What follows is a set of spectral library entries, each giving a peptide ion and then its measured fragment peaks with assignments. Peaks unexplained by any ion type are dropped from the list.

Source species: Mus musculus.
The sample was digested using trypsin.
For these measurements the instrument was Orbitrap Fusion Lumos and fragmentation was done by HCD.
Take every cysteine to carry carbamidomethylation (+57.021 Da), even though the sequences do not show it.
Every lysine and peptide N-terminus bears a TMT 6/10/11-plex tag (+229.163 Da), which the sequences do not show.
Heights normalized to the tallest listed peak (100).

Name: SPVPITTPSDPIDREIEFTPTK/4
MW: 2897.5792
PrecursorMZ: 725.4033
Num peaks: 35
120.081 11 F immonium
183.149 7 internal PI-CO
185.092 7 internal PS
211.144 3 internal PI
230.170 21 tag ion
287.692 10 y3++
294.181 16 internal PVP
300.119 6 internal PSD
317.202 14 b1
376.276 26 y1
477.323 18 y2
485.329 18 a3
513.323 100 b3
574.376 54 y3
675.384 7 y9++
675.425 8 y4
695.465 10 a5
723.461 18 b5
806.497 10 b6-H2O
822.493 5 y5
824.508 11 b6
828.961 5 y12-H2O++
837.967 47 y12++
897.560 3 a7
907.544 4 b7-H2O
925.555 7 b7
938.997 4 y14++
951.535 4 y6
979.017 4 y15-NH3++
987.522 15 y15++
988.024 29 y15++ isotope
1038.044 3 y16++
1039.053 7 b17++
1039.555 10 b17++ isotope
1224.668 5 b10
How sure: 99%